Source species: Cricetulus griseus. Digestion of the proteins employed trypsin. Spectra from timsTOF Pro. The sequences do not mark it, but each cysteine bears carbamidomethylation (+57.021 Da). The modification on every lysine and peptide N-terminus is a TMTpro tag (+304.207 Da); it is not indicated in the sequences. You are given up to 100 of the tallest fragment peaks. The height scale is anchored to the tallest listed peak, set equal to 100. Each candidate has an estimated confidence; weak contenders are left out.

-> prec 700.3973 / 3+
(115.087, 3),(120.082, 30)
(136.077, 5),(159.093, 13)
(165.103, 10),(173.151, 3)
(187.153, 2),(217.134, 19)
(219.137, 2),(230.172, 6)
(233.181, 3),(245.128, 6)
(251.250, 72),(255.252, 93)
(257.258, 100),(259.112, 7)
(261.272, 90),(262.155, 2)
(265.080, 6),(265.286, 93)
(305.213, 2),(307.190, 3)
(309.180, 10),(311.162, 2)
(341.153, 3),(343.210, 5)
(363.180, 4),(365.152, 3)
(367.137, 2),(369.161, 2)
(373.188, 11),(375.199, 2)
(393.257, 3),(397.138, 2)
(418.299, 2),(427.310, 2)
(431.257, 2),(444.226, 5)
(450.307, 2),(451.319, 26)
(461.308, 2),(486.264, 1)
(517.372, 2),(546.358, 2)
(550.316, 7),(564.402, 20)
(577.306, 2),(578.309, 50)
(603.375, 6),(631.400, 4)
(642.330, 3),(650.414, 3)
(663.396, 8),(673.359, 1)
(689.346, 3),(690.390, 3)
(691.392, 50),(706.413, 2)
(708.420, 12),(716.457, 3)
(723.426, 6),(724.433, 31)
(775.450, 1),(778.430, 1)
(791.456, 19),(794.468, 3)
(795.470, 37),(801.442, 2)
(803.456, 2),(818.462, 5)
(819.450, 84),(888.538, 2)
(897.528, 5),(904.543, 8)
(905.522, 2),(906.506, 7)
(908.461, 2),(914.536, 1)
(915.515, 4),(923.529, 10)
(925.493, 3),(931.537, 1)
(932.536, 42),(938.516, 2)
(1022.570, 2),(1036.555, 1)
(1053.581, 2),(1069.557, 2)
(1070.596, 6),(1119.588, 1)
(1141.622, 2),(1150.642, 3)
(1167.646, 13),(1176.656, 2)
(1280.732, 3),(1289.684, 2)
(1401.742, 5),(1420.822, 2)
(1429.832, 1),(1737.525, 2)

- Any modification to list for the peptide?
  None to report.

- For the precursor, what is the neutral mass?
  Take the m/z, subtract 1.00728, multiply what remains by 3, and you get 2098.170 Da.

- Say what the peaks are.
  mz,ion
120.082,immonium F
305.213,whole tag
373.188,internal PFQ
431.257,b2-H2O
444.226,internal PFQA
451.319,y1
550.316,a3
564.402,y2
578.309,b3
663.396,a4
691.392,b4
724.433,y3
791.456,a5
795.470,y4
801.442,b5-H2O
819.450,b5
904.543,a6
906.506,y5-NH3
915.515,b6-NH3
923.529,y5
932.536,b6
1070.596,y6
1167.646,y7
1176.656,b8
1280.732,y8

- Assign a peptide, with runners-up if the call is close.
  GSELQLPFQACLK
P(correct): 0.99